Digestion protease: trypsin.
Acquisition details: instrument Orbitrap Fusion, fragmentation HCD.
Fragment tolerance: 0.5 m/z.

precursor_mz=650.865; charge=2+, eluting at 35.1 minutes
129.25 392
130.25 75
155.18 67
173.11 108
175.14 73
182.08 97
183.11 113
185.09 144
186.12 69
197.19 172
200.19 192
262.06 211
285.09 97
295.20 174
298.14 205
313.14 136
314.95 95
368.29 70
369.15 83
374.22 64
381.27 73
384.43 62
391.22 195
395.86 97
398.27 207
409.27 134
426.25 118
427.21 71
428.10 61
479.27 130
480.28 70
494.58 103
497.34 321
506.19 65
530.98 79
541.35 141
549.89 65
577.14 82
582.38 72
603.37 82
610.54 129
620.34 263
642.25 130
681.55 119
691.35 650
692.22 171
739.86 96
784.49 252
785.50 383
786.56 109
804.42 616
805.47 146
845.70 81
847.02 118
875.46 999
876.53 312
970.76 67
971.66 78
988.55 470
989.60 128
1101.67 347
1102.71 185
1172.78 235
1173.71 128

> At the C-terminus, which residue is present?
Arginine (R).

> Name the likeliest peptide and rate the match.
KALLAIANDESR
Certainty: 99%

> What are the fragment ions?
175.14: y1; 182.08: b2-H2O; 183.11: b2-NH3; 200.19: b2; 262.06: y2; 295.20: b3-H2O; 313.14: b3; 374.22: y3-NH3; 391.22: y3; 398.27: a4 or b8²⁺; 409.27: b4-NH3; 426.25: b4; 497.34: b5; 506.19: y4; 582.38: a6; 603.37: y5-NH3; 610.54: b6; 620.34: y5; 681.55: b7; 691.35: y6; 692.22: y6 13C; 804.42: y7; 805.47: y7 13C; 875.46: y8; 876.53: y8 13C; 971.66: y9-NH3; 988.55: y9; 989.60: y9 13C; 1101.67: y10; 1102.71: y10 13C; 1172.78: y11; 1173.71: y11 13C